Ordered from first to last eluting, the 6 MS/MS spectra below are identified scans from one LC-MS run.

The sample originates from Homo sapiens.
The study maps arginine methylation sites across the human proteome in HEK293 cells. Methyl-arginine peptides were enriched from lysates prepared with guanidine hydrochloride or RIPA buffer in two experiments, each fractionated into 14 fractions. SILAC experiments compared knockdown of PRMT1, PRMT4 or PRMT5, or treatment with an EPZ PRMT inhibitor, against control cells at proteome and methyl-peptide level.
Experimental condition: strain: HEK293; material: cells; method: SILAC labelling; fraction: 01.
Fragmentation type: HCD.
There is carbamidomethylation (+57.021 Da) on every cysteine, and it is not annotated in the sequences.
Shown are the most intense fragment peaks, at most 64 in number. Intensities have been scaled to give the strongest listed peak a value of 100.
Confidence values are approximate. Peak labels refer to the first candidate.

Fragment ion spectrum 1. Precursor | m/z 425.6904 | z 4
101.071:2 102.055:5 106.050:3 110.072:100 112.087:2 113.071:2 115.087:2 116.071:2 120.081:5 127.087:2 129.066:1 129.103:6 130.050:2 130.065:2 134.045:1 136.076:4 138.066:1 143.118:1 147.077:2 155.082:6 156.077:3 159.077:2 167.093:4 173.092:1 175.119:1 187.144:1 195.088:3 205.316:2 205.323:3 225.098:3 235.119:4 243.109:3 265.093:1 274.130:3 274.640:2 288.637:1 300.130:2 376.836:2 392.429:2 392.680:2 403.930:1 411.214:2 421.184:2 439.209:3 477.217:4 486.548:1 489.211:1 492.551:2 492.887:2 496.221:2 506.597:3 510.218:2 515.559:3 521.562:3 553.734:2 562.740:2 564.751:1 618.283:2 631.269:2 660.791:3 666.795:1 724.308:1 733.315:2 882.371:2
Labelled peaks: 110.072 [immonium H]; 155.082 [int(PG)]; 102.055 [immonium E]; 120.081 [immonium F]; 235.119 [b2]; 167.093 [int(HG-CO)]; 439.209 [b4]; 225.098 [y2-H2O]; 195.088 [int(HG)]; 521.562 [y14(3+)]; 274.130 [b3-H2O]; 106.050 [y1]; 243.109 [y2]; 421.184 [y11(3+)]; 562.740 [y10(2+)]; 631.269 [y11(2+)]; 127.087 [int(PG-CO)]; 733.315 [y13(2+)]; 411.214 [a4]; 112.087 [immonium R-NH3]; 159.077 [int(AS)]; 553.734 [y10-H2O(2+)]; 300.130 [y3]; 288.637 [b5(2+)]; 724.308 [y13-H2O(2+)]; 489.211 [y13(3+)]; 486.548 [b13(3+)]
Top hit: HPGFHQ(+0.98)EDRASHGHS, 99%

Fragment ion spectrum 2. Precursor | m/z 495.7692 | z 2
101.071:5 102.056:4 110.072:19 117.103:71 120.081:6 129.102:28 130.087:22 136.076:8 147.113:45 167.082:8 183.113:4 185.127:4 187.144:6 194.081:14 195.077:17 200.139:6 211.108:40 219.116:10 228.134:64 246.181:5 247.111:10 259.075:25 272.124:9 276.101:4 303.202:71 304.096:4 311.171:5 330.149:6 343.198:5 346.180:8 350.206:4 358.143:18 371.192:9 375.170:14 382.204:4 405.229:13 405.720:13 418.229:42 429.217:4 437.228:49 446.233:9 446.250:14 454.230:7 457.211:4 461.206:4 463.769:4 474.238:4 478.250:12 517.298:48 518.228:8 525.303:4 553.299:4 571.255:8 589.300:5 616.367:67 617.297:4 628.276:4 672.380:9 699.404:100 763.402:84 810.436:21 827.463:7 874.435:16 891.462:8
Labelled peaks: 699.404 [y7-CH4SO]; 763.402 [y7]; 303.202 [y3]; 616.367 [y6]; 228.134 [b2]; 437.228 [y8-H2O(2+)]; 517.298 [y5]; 147.113 [y1]; 418.229 [y4]; 211.108 [b2-NH3]; 129.102 [y1-H2O]; 130.087 [y1-NH3]; 358.143 [b3-NH3]; 874.435 [y8-NH3]; 375.170 [b3]; 247.111 [int(M(+15.99)V)]; 219.116 [int(M(+15.99)V-CO)]; 371.192 [int(VVDG)]; 272.124 [int(VDG)]; 446.233 [y8(2+)]; 891.462 [y8]; 346.180 [int(M(+15.99)VV)]; 827.463 [y8-CH4SO]; 200.139 [a2]; 101.071 [immonium Q]; 311.171 [b3-CH4SO]; 246.181 [y2]; 350.206 [y7-CH4SO(2+)]; 463.769 [precursor-CH4SO(2+)]; 382.204 [y7(2+)]; 457.211 [b4-NH3]; 276.101 [int(QM(+15.99))]; 474.238 [b4]; 461.206 [int(M(+15.99)VVD)]
Top hit: VQM(+15.99)VVDGVK, 99%

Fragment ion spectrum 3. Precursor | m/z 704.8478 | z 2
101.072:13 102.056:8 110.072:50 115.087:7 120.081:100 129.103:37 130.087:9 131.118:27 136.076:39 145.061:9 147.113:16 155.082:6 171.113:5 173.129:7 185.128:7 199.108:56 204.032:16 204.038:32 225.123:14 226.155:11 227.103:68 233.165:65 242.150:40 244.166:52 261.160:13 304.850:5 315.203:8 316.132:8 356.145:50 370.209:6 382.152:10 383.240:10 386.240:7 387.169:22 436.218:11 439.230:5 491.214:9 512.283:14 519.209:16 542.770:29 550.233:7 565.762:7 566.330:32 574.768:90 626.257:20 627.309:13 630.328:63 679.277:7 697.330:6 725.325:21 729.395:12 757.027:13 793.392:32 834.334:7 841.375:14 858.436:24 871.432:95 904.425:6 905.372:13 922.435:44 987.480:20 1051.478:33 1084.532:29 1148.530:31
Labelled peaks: 120.081 [immonium F]; 574.768 [y10(2+)]; 233.165 [a2]; 630.328 [y6]; 244.166 [y2]; 356.145 [int(PEE)]; 922.435 [y8]; 136.076 [immonium Y]; 129.103 [y1-H2O]; 1051.478 [y9]; 566.330 [y6-CH4SO]; 793.392 [y7]; 1148.530 [y10]; 542.770 [y10-CH4SO(2+)]; 1084.532 [y10-CH4SO]; 858.436 [y8-CH4SO]; 387.169 [int(PM(+15.99)AA)]; 987.480 [y9-CH4SO]; 519.209 [int(PEEY)]; 147.113 [y1]; 261.160 [b2]; 729.395 [y7-CH4SO]; 226.155 [y2-H2O]; 130.087 [y1-NH3]; 316.132 [int(PM(+15.99)A)]; 102.056 [immonium E]; 315.203 [y3]; 386.240 [y4]; 565.762 [y10-H2O(2+)]; 904.425 [y8-H2O]
Top hit: FLPEEYPM(+15.99)AAPK, 99%

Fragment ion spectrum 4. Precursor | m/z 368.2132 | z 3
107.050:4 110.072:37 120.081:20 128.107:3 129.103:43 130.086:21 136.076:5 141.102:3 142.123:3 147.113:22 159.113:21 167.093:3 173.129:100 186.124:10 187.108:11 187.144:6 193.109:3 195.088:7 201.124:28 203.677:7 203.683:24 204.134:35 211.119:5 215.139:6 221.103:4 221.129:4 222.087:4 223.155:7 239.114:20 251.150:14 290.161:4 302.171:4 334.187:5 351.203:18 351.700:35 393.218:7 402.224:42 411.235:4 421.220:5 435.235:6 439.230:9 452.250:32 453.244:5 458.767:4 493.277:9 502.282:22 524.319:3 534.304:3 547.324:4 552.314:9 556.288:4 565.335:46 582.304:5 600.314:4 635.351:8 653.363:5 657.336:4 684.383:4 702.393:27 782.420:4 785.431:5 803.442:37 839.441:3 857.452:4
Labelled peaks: 173.129 [int(SL-CO)]; 565.335 [y5]; 129.103 [y1-H2O]; 402.224 [y7(2+)]; 803.442 [y7]; 110.072 [immonium H]; 204.134 [y2]; 351.700 [y6(2+)]; 452.250 [y4]; 201.124 [int(SL)]; 702.393 [y6]; 502.282 [y9(2+)]; 147.113 [y1]; 159.113 [a2]; 130.086 [y1-NH3]; 120.081 [immonium F]; 239.114 [int(TH)]; 351.203 [y3]; 251.150 [int(HL)]; 187.108 [b2]; 186.124 [y2-H2O]; 493.277 [y9-H2O(2+)]; 439.230 [int(SLTH)]; 393.218 [y7-H2O(2+)]; 223.155 [int(HL-CO)]; 187.144 [int(LT-CO)]; 215.139 [int(LT)]; 785.431 [y7-H2O]; 453.244 [int(THLT)]; 211.119 [int(TH-CO)]; 684.383 [y6-H2O]; 547.324 [y5-H2O]; 302.171 [int(SLT)]; 221.103 [int(TH-H2O)]; 458.767 [y8(2+)]
Top hit: VSLTHLTFGK, 99%

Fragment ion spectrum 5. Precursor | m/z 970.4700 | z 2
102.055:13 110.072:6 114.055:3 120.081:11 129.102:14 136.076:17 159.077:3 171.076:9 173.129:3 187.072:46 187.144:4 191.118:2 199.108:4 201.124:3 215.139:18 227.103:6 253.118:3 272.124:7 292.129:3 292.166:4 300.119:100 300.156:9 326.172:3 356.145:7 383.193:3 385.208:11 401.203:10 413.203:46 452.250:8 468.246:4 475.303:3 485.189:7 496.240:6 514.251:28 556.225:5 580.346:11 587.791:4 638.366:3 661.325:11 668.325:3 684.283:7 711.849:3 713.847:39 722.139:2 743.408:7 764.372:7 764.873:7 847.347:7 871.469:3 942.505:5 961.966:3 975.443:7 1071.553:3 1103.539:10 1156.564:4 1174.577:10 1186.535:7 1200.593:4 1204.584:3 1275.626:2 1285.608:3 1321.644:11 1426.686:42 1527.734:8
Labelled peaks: 300.119 [b3]; 413.203 [b4]; 187.072 [int(GE)]; 1426.686 [y12]; 713.847 [y12(2+)]; 514.251 [b5]; 215.139 [int(LT)]; 136.076 [immonium Y]; 102.055 [immonium E]; 120.081 [immonium F]; 580.346 [y5]; 385.208 [a4]; 401.203 [int(GELT)]; 171.076 [b2]; 300.156 [int(GEL)]; 452.250 [y4]; 1527.734 [y13]; 485.189 [int(PEEE)]; 764.873 [y13(2+) isotope]; 356.145 [int(PEE)]; 764.372 [y13(2+)]; 743.408 [y6]; 684.283 [int(PEEEAQ)]; 272.124 [a3]; 227.103 [int(PE)]; 496.240 [b5-H2O]; 942.505 [y8]; 556.225 [int(PEEEA)]; 1200.593 [y10]; 199.108 [int(TP)]; 187.144 [int(LT-CO)]; 292.166 [int(YK)]; 159.077 [int(GE-CO)]; 253.118 [y2]; 1071.553 [y9]; 871.469 [y7]; 114.055 [b1]; 292.129 [int(QY)]; 475.303 [int(KKAF)]
Top hit: (+42.01)-AGELTPEEEAQYKKAFS, 99%

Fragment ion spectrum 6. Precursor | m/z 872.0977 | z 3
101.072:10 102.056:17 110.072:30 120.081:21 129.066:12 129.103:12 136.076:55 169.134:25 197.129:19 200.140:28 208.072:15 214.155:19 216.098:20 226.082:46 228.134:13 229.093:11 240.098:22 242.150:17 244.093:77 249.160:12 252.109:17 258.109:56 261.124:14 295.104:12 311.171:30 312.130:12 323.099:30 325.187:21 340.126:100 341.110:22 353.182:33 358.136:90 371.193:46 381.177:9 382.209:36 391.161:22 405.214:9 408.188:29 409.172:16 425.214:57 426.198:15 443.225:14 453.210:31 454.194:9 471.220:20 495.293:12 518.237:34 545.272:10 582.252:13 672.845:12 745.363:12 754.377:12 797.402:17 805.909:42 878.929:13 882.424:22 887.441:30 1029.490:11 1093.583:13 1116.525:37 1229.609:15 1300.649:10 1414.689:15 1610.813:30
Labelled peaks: 340.126 [b3-H2O]; 358.136 [b3]; 244.093 [b2]; 258.109 [int(EQ)]; 136.076 [immonium Y]; 371.193 [int(IEQ)]; 226.082 [b2-H2O]; 805.909 [y14(2+)]; 1116.525 [y9]; 382.209 [int(PVNA)]; 518.237 [y4]; 353.182 [int(IEQ-H2O)]; 453.210 [b4-H2O]; 887.441 [y15(2+)]; 311.171 [int(PVN)]; 110.072 [immonium H]; 1610.813 [y14]; 200.140 [int(NI-CO)]; 169.134 [int(PV-CO)]; 882.424 [y7]; 240.098 [int(EQ-H2O)]; 341.110 [b3-NH3]; 120.081 [immonium F]; 471.220 [b4]; 216.098 [a2]; 197.129 [int(PV)]; 214.155 [int(QI-CO)]; 242.150 [int(QI)]; 252.109 [int(HN)]; 797.402 [y14-NH3(2+)]; 102.056 [a1]; 1414.689 [y12]; 1229.609 [y10]; 261.124 [int(YP)]; 443.225 [a4]; 582.252 [b5-H2O]; 878.929 [y15-NH3(2+)]; 228.134 [int(NI)]; 745.363 [y6]; 495.293 [int(PVNAI)]; 229.093 [int(NN)]; 1029.490 [y8]; 101.072 [immonium Q]; 1300.649 [y11]; 381.177 [y3]; 454.194 [b4-NH3]; 405.214 [int(QIY)]
Top hit: ENNIEQIYPVNAISFHNIHNTF, 99%